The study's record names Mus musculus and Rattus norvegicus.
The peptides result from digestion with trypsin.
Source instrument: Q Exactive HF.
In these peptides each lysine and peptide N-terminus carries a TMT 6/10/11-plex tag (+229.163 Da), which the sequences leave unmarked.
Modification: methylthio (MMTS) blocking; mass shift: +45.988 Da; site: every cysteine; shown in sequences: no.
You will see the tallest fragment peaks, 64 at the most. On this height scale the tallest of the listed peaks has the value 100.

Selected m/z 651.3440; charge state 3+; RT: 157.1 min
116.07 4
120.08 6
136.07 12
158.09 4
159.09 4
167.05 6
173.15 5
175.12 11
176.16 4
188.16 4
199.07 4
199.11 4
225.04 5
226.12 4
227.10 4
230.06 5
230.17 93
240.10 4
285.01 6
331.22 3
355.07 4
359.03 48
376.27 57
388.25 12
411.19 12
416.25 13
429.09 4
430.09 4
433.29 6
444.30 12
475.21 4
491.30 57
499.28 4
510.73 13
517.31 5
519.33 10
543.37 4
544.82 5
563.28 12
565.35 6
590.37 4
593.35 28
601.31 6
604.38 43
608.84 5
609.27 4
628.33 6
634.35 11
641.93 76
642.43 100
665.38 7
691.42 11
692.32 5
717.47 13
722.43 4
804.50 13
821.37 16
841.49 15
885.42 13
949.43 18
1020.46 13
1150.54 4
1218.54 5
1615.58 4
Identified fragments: y1 = 376.27; y2 = 491.30; y3 = 604.38; y4 = 717.47; y5 = 804.50; b1 = 416.25; b2 = 563.28; b3 = 692.32; b4 = 821.37; b5 = 949.43; b6 = 1020.46; b2-CH4SO = 499.28; b3-CH4SO = 628.33; b5-CH4SO = 885.42; a1 = 388.25; immonium W = 159.09; intact tag = 230.17
Best hit: WM(ox)EEQAQSLIDK
Estimated probability: 0.99
Formula: C80[13C]8H140N18[15N]2O27S
Calculated monoisotopic mass: 1951.0127 Da
Matched intensity: 43%
Bond coverage: 11 of 11
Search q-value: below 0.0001
Neutral mass: 1951.010 Da
Order not fixed by the main ion series: none